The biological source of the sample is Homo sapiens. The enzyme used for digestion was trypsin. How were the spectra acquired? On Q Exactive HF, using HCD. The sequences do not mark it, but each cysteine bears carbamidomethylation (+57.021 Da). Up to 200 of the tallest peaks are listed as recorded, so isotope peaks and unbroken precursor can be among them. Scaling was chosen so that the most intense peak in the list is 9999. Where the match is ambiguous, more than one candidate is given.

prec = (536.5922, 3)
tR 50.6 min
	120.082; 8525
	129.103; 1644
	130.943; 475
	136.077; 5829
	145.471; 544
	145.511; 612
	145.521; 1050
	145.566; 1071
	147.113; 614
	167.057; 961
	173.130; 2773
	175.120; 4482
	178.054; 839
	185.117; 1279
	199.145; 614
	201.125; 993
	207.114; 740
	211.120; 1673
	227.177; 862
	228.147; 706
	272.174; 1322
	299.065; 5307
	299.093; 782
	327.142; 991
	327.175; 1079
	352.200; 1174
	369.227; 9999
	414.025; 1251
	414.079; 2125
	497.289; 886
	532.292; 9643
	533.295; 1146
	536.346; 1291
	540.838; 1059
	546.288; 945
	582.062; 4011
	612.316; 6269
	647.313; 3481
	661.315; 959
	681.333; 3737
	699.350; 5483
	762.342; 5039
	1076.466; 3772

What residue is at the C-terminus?
Arginine, written R.

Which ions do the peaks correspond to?
* 175.12 = y1
* 272.17 = y2
* 369.23 = y3
* 185.12 = y3++
* 532.29 = y4
* 647.31 = y5
* 762.34 = y6
* 228.15 = b2
* 497.29 = b5
* 612.32 = b6
* 699.35 = b7
* 1076.47 = b10
* 352.20 = y3-NH3
* 211.12 = b2-NH3
* 681.33 = b7-H2O
* 120.08 = imm(F)
* 136.08 = imm(Y)
* 533.30 = y4 M+1

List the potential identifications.
#1 ARPATDSFDDYPPR: 99%

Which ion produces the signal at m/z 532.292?
The annotation at m/z 532.292 is y4, which stands for the last 4 residues (YPPR), charge 1+.

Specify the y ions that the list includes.
y1, y2, y3, y4, y5 and y6.

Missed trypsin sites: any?
None.

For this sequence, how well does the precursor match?
Taking 536.5865 as the calculated m/z, the error equals +10.7 ppm.